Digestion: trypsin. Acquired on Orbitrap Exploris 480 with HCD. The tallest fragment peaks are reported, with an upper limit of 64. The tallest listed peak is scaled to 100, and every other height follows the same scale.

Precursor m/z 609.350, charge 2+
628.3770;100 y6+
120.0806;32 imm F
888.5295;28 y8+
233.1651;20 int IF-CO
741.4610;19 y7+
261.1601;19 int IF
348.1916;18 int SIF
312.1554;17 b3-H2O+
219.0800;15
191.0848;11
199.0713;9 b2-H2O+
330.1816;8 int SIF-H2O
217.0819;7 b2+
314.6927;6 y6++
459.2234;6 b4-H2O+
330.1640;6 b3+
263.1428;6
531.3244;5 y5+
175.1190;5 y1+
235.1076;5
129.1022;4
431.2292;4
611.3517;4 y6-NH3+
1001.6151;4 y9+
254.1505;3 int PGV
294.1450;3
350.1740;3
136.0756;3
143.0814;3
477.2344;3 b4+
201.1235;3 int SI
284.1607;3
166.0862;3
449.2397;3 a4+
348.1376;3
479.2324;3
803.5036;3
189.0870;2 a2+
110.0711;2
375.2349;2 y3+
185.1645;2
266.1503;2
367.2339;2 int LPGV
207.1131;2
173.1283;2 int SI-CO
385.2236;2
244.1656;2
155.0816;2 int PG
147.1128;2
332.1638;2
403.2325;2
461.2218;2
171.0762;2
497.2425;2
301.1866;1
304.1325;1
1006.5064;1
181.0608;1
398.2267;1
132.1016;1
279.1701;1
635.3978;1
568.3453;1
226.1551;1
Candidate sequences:
1. ESIFLPGVLSR	firm
Modifications: none | Chemical formula: C56H92N14O16 | Bond coverage: 7 of 10 | Order not shown by the fragments: E1-S2, G7-V8, L9-S10